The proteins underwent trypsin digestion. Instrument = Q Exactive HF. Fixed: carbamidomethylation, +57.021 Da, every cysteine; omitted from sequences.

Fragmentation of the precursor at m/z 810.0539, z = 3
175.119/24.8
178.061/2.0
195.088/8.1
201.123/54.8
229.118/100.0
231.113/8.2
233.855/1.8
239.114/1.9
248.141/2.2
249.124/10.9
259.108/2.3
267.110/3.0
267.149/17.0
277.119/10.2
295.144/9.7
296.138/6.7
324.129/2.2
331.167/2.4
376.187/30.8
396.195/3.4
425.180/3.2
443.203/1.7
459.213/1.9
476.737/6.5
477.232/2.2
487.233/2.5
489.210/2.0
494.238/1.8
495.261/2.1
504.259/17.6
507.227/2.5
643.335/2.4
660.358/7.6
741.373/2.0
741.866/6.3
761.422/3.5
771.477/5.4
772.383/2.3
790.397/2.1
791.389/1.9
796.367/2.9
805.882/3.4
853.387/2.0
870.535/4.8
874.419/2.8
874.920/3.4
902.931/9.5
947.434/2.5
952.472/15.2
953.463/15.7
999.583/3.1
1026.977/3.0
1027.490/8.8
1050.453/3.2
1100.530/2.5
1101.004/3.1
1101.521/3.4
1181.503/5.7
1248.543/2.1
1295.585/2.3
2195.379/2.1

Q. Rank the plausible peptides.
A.
1. VEFFTGHEGLLMDYERPMTR	0.99

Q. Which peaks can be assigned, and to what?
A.
* 175.119 = y1
* 195.088 = int GH
* 201.123 = a2
* 229.118 = b2
* 231.113 = int FT-18
* 239.114 = int HE-28
* 249.124 = int FT
* 259.108 = int EF-18
* 267.110 = int HE
* 267.149 = int FF-28
* 277.119 = int EF
* 295.144 = int FF
* 296.138 = int TGH
* 324.129 = int GHE
* 376.187 = b3
* 396.195 = int FFT
* 425.180 = int TGHE
* 443.203 = int FTGH
* 476.737 = y7^2
* 487.233 = y4-17
* 504.259 = y4
* 643.335 = y5-17
* 660.358 = y5
* 741.373 = y12^2
* 772.383 = y6-17
* 805.882 = y13^2
* 874.419 = y14^2
* 874.920 = y14^2 M+1
* 902.931 = y15^2
* 947.434 = b8
* 952.472 = y7
* 953.463 = y16^2
* 1026.977 = y17^2
* 1050.453 = y8-17
* 1100.530 = y18^2
* 1181.503 = y9-17

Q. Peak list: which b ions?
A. b2, b3 and b8.